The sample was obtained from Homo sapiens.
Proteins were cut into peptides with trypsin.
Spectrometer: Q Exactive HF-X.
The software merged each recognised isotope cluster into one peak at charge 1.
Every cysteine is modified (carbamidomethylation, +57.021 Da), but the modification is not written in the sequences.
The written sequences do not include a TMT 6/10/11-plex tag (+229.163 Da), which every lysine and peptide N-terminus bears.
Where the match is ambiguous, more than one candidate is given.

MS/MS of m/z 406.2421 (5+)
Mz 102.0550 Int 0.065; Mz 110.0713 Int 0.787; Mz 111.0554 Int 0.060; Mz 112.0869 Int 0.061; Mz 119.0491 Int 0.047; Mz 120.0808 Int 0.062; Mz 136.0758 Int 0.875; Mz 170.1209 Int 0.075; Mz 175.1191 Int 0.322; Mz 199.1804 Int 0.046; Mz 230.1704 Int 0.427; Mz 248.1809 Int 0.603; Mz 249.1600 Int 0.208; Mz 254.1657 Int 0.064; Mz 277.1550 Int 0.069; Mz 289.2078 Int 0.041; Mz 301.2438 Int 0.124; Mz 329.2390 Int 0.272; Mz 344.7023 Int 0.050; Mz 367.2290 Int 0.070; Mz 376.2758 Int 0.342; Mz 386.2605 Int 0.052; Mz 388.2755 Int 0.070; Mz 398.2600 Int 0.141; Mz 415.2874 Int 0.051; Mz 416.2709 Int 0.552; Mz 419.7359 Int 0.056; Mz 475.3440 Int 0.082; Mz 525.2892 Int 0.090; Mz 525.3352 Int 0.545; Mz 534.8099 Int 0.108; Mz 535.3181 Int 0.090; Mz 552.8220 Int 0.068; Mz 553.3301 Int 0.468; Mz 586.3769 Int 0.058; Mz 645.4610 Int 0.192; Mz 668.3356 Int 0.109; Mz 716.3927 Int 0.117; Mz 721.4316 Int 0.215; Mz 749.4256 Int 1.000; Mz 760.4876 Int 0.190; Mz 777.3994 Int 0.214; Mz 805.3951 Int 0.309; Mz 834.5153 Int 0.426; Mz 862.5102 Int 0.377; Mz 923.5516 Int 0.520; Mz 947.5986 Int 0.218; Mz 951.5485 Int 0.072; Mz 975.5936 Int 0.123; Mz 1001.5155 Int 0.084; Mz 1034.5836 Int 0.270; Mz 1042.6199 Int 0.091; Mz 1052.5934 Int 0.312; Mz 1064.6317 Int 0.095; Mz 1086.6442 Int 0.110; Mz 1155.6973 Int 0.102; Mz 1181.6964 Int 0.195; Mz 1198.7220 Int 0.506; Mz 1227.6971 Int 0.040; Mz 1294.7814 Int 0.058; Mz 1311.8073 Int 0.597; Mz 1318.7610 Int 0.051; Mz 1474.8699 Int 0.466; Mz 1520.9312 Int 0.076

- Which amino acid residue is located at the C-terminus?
  Arginine, R.

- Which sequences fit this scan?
  HRPELIEYDKLR
Confidence in the match: 99%
Other possibilities: none in contention

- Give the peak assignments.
  immonium E 102.0550; immonium H 110.0713; immonium R-NH3 112.0869; immonium Y 136.0758; y(1) 175.1191; intact tag 230.1704; y(4)+++ 254.1657; b(1) 367.2290; b(7)++ 552.8220; int DKL 586.3769; y(3) 645.4610; a(4) 721.4316; b(4) 749.4256; y(4) 760.4876; a(5) 834.5153; b(5) 862.5102; y(5) 923.5516; a(6) 947.5986; b(6) 975.5936; y(6)-H2O 1034.5836; y(6) 1052.5934

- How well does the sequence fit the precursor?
  The computed m/z is 406.2419; the error is therefore +0.6 ppm.

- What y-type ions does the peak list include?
  y1, y3, y4, y5 and y6.

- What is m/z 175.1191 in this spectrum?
  The signal at m/z 175.1191 corresponds to y(1), namely the last residue (R), charge 1+.